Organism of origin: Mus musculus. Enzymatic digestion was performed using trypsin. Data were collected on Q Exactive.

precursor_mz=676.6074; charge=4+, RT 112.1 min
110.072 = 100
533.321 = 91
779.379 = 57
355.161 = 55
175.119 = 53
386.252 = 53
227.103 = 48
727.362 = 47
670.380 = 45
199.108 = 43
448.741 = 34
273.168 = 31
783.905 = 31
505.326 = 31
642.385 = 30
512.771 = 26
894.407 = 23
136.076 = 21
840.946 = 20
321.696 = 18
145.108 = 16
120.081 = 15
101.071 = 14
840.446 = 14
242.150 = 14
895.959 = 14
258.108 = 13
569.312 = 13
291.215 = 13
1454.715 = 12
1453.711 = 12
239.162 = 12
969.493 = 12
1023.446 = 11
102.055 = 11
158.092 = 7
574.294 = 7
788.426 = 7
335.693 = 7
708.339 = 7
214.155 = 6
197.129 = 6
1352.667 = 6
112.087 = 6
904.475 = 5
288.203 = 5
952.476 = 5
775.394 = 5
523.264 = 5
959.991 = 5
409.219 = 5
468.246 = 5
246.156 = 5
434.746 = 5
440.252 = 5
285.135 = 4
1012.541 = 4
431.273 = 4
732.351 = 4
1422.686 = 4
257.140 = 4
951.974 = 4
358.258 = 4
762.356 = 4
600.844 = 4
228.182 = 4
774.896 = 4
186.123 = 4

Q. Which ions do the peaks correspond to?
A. 101.071 is imm(Q), 102.055 is imm(E), 110.072 is imm(H), 112.087 is imm(R-NH3), 120.081 is imm(F), 136.076 is imm(Y), 145.108 is tag ion, 158.092 is y1-NH3, 175.119 is y1, 199.108 is internal PE-CO, 214.155 is internal QL-CO, 227.103 is internal PE, 242.150 is internal QL, 246.156 is y2, 257.140 is internal FH-CO, 258.108 is internal EQ, 273.168 is b1, 285.135 is internal FH, 335.693 is b4^2+, 355.161 is internal PEQ, 358.258 is a2, 386.252 is b2, 409.219 is y3, 431.273 is internal TGK(itraq4), 448.741 is b6^2+, 468.246 is internal PEQL, 505.326 is a3, 512.771 is b7^2+, 523.264 is y4, 533.321 is b3, 569.312 is b8^2+, 574.294 is internal GK(itraq4)ED, 642.385 is a4, 670.380 is b4, 708.339 is y6, 727.362 is y12^2+, 762.356 is y7-NH3, 774.896 is y13-H2O^2+, 775.394 is y13-NH3^2+, 779.379 is y7, 783.905 is y13^2+, 840.446 is y14^2+, 840.946 is y14^2+ 13C, 894.407 is y8, 895.959 is y15-NH3^2+, 904.475 is y15^2+, 959.991 is y16-H2O^2+, 1023.446 is y9, 1352.667 is y11, 1453.711 is y12, 1454.715 is y12 13C

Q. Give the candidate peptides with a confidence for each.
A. (itraq4)-QLFHPEQLITGK(itraq4)EDAANNYAR 99%